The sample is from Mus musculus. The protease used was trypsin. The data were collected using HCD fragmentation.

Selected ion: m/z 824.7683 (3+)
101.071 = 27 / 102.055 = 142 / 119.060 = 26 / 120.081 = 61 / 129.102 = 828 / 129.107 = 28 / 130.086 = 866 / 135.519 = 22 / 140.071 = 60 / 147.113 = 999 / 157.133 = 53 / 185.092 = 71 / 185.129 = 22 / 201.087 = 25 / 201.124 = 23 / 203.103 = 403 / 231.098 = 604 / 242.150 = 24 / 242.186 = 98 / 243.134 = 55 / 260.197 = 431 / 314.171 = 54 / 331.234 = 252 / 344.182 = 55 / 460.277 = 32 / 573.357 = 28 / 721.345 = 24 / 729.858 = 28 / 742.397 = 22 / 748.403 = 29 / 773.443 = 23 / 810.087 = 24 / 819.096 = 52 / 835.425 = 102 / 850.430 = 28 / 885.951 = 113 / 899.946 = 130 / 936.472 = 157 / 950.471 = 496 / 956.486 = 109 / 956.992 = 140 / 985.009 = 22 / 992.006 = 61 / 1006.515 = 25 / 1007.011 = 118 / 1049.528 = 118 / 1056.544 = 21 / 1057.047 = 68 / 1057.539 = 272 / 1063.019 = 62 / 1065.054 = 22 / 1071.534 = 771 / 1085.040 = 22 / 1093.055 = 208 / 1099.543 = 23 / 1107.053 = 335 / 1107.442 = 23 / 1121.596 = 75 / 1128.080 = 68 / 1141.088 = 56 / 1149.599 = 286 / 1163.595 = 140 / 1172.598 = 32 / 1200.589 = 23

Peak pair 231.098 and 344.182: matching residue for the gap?
The observed gap, 113.084, agrees with the residue mass of leucine or isoleucine (L/I), 113.084.

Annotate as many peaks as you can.
101.071 = immonium Q; 102.055 = immonium E; 129.102 = y1-H2O; 130.086 = y1-NH3; 147.113 = y1; 157.133 = AL-CO internal; 185.129 = AL internal; 201.087 = AE internal; 201.124 = IS internal; 203.103 = a2; 231.098 = b2; 242.150 = LQ internal; 242.186 = y2-H2O; 243.134 = EI internal; 260.197 = y2; 314.171 = AEI internal; 331.234 = y3; 344.182 = b3; 460.277 = y4; 573.357 = y5; 721.345 = b12-NH3(2+); 729.858 = b12(2+); 773.443 = y7; 819.096 = p-NH3(3+); 850.430 = b14(2+); 885.951 = b15(2+); 950.471 = b16(2+); 1007.011 = b17(2+); 1056.544 = y18-NH3(2+); 1063.019 = b18-NH3(2+); 1065.054 = y18(2+); 1071.534 = b18(2+); 1107.053 = b19(2+); 1121.596 = y19(2+); 1163.595 = b20(2+)

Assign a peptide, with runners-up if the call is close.
TEISEMNRNINRLQAEIEALK (99%)

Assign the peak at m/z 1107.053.
m/z 1107.053 is due to b19(2+), that is, the first 19 residues (TEISEMNRNINRLQAEIEA), charge 2+.